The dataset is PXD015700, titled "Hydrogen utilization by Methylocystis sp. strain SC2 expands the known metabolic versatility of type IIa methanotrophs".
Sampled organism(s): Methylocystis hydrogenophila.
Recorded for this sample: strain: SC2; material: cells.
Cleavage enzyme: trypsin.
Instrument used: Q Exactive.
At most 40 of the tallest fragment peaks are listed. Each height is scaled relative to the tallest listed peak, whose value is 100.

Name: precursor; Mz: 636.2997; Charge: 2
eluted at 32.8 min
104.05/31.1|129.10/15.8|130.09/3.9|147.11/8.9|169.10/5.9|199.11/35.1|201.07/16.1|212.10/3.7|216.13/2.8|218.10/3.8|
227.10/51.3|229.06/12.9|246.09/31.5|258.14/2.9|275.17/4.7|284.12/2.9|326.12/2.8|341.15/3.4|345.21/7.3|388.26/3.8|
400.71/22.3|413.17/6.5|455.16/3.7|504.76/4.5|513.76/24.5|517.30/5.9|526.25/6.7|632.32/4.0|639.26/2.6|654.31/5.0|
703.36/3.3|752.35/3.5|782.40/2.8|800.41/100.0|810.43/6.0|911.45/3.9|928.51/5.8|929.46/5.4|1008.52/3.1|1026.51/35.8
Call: MNPEPADEIQK
Probability correct: 0.99
Modified residues: none; Mass error: -1.2 ppm; Cleavages seen: 9 of 10
Fragment matches:
104.05/31.1 <M immonium>|129.10/15.8 <y(1)-H2O>|130.09/3.9 <y(1)-NH3>|147.11/8.9 <y(1)>|169.10/5.9 <int PA>|199.11/35.1 <int PE-CO>|201.07/16.1 <?>|212.10/3.7 <int NP>|216.13/2.8 <?>|218.10/3.8 <a(2)>|
227.10/51.3 <int PE>|229.06/12.9 <b(2)-NH3>|246.09/31.5 <b(2)>|258.14/2.9 <y(2)-NH3>|275.17/4.7 <y(2)>|284.12/2.9 <int PAD>|326.12/2.8 <b(3)-NH3>|341.15/3.4 <int NPE>|345.21/7.3 <?>|388.26/3.8 <y(3)>|
400.71/22.3 <y(7)^2>|413.17/6.5 <int EPAD>|455.16/3.7 <b(4)-NH3>|504.76/4.5 <y(9)-H2O^2>|513.76/24.5 <y(9)^2>|517.30/5.9 <y(4)>|526.25/6.7 <int PADEI>|632.32/4.0 <y(5)>|639.26/2.6 <int PEPADE>|654.31/5.0 <int PADEIQ>|
703.36/3.3 <y(6)>|752.35/3.5 <?>|782.40/2.8 <y(7)-H2O>|800.41/100.0 <y(7)>|810.43/6.0 <?>|911.45/3.9 <y(8)-H2O>|928.51/5.8 <?>|929.46/5.4 <y(8)>|1008.52/3.1 <?>|1026.51/35.8 <y(9)>